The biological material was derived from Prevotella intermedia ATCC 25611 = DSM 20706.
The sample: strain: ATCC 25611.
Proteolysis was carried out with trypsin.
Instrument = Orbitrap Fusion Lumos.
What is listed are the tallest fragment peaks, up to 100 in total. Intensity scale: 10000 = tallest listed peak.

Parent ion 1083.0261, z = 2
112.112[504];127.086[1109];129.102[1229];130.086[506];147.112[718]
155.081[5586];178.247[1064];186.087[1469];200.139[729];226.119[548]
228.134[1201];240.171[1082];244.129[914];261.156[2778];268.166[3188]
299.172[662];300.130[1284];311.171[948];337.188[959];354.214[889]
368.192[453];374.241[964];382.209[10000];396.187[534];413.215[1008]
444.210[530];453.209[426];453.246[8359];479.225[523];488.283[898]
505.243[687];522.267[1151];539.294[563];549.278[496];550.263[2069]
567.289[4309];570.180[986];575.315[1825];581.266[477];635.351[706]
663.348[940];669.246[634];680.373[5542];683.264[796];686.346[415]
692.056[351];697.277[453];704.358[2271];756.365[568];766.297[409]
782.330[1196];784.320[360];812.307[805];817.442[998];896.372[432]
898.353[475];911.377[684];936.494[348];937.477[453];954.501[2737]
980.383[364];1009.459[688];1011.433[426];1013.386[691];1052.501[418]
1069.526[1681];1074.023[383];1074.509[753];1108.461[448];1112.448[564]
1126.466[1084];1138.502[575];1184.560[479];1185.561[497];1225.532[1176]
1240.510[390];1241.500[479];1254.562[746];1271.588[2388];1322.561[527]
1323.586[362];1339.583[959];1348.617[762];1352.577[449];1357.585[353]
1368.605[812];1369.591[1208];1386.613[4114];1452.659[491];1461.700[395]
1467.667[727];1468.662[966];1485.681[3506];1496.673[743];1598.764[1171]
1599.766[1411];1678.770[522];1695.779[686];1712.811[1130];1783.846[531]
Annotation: y1+ (147.112), y2+ (261.156), y3+ (374.241), y4+ (488.283), y5+ (575.315), y6+ (704.358), y7+ (817.442), y8+ (954.501), y9+ (1069.526), y10+ (1184.560), y11+ (1271.588), y12+ (1386.613), y13+ (1485.681), y14+ (1598.764), y15+ (1712.811), y16+ (1783.846), b2+ (155.081), b3+ (268.166), b4+ (382.209), b5+ (453.246), b6+ (567.289), b7+ (680.373), b13+ (1348.617), b14+ (1461.700), y1-H2O+ (129.102), y1-NH3+ (130.086), y2-NH3+ (244.129), y6-H2O+ (686.346), y8-H2O+ (936.494), y8-NH3+ (937.477), y9-NH3+ (1052.501), y11-NH3+ (1254.562), y12-H2O+ (1368.605), y12-NH3+ (1369.591), y13-H2O+ (1467.667), y13-NH3+ (1468.662), y15-NH3+ (1695.779), b6-H2O+ (549.278), b6-NH3+ (550.263), b7-NH3+ (663.348), a2+ (127.086), a3+ (240.171), a4+ (354.214), a6+ (539.294), precursor-H2O++ (1074.023), precursor-NH3++ (1074.509), NA internal (186.087), IN-CO internal (200.139), IN internal (228.134), INA internal (299.172), NAN internal (300.130), INAN internal (413.215), IESN internal (444.210), y10+ 13C (1185.561), y14+ 13C (1599.766)
Proposed peptide: [+26.0157]-AGINANLVDSDDHIESNINK
Assignment confidence: 0.90
Mods: an acetaldehyde adduct on the N-terminus
Calculated monoisotopic mass: 2164.0396 Da
Precursor error: -0.9 ppm
Bond coverage: 18 of 19
Protein: Elongation factor Ts (tsf, A0A2A6EEM9)
Location: 226-245
Order not shown by the fragments: A1-G2